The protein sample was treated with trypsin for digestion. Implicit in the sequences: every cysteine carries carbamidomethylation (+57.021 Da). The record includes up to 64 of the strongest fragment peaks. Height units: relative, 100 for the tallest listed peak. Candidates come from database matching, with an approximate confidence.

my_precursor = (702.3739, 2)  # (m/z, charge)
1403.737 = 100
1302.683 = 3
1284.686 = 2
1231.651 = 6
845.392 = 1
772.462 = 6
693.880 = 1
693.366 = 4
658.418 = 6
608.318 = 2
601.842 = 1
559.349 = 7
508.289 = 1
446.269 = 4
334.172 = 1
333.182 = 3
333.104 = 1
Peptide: TATDDKNVILSAR (confidence 99%)
PTMs: none | Monoisotopic mass: 1402.7416 Da | Mass error: -6.0 ppm | Explained intensity: 96%
Peak assignments:
1403.737 = 100 parent
1302.683 = 3 y12
1284.686 = 2 y12-H2O
1231.651 = 6 y11
845.392 = 1 b8
772.462 = 6 y7
693.880 = 1 ?
693.366 = 4 parent-H2O++
658.418 = 6 y6
608.318 = 2 ?
601.842 = 1 ?
559.349 = 7 y5
508.289 = 1 y9++
446.269 = 4 y4
334.172 = 1 ?
333.182 = 3 y3
333.104 = 1 ?